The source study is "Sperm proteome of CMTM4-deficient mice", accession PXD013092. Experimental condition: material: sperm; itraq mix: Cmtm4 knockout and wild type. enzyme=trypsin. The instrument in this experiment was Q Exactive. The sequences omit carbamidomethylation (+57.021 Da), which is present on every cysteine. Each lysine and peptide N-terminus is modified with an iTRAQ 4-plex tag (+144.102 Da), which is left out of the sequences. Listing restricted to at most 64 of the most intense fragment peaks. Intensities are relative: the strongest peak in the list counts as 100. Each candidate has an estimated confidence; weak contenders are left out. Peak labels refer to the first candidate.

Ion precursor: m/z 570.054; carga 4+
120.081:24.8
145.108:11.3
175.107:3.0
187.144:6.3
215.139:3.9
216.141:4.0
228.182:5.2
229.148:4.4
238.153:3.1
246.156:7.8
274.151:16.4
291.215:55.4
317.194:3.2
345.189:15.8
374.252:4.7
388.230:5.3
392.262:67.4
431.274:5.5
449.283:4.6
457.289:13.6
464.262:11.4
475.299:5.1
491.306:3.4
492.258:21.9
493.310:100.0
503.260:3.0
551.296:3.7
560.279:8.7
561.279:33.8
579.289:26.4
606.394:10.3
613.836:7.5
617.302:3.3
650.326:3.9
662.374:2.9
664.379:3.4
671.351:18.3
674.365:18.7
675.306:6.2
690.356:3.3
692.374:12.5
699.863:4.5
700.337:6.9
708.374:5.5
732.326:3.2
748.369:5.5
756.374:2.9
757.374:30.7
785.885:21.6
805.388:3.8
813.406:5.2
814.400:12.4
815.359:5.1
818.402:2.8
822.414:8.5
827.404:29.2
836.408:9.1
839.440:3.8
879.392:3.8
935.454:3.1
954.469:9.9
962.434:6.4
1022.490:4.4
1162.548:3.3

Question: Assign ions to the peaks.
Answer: immonium F (120.08), tag ion (145.11), internal TI-28 (187.14), internal TI (215.14), y3-18(2+) (238.15), a1 (246.16), b1 (274.15), y1 (291.22), a2 (317.19), b2 (345.19), y2-18 (374.25), internal DK (388.23), y2 (392.26), a3 (464.26), y3-18 (475.30), b3 (492.26), y3 (493.31), internal DKD (503.26), a4 (551.30), internal DKDG (560.28), b4-18 (561.28), b4 (579.29), y4 (606.39), b8(2+) (613.84), internal FDKD (650.33), y10(2+) (662.37), a5 (664.38), b9(2+) (671.35), b5-18 (674.37), b5 (692.37), b10(2+) (699.86), b11-18(2+) (748.37), b11(2+) (757.37), b12(2+) (785.89), b13-18(2+) (827.40), b13(2+) (836.41), b6 (839.44), b7 (954.47)

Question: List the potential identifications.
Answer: EAFSLFDKDGDGTITTK
Probability correct: 0.99

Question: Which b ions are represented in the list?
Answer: b1, b2, b3, b4, b5, b6, b7, b8, b9, b10, b11, b12 and b13.

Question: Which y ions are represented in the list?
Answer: y1, y2, y3, y4 and y10.